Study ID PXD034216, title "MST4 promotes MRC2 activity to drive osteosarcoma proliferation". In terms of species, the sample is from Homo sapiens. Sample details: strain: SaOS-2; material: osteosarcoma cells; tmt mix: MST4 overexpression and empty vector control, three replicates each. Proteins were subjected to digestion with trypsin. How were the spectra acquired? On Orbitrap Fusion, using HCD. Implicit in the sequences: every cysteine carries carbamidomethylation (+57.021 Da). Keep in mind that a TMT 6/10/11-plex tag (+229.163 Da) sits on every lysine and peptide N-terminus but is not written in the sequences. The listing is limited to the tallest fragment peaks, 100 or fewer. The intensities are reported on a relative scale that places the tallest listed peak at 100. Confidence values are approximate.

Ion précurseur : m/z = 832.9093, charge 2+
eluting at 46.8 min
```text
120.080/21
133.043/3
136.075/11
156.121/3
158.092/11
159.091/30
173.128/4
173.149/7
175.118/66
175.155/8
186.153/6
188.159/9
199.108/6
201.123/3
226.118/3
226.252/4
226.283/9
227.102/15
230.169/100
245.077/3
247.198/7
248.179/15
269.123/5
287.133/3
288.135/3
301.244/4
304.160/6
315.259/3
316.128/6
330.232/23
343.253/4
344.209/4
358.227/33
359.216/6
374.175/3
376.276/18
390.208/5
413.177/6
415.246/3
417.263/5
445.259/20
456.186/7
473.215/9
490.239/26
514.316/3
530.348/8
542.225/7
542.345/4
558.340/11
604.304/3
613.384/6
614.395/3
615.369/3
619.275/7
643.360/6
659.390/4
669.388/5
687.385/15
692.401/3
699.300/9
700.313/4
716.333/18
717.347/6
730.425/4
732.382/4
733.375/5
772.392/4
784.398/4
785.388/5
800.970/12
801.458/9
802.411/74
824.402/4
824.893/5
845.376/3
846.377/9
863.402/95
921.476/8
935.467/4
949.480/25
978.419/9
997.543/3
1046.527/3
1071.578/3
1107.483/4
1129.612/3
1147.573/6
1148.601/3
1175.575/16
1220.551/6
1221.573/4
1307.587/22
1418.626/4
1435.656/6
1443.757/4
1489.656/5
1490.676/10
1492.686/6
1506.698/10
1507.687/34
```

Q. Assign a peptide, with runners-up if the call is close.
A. QSLEDFPEWER
Confidence: 0.99

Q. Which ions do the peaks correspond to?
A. {"120.080": "imm F", "158.092": "y1-NH3", "159.091": "imm W", "173.128": "internal SL-CO", "175.118": "y1", "199.108": "internal PE-CO", "201.123": "internal SL", "227.102": "internal PE", "230.169": "whole tag", "245.077": "internal ED", "287.133": "y2-NH3", "288.135": "internal EW-CO", "304.160": "y2", "316.128": "internal EW", "330.232": "a1", "358.227": "b1", "413.177": "internal PEW", "417.263": "a2", "445.259": "b2", "473.215": "y3-NH3", "490.239": "y3", "530.348": "a3", "542.225": "internal PEWE", "558.340": "b3", "619.275": "y4", "659.390": "a4", "687.385": "b4", "699.300": "y5-NH3", "716.333": "y5", "784.398": "b5-H2O", "785.388": "b5-NH3", "802.411": "b5", "846.377": "y6-NH3", "863.402": "y6", "949.480": "b6", "978.419": "y7", "1046.527": "b7", "1147.573": "a8", "1175.575": "b8", "1220.551": "y9", "1307.587": "y10"}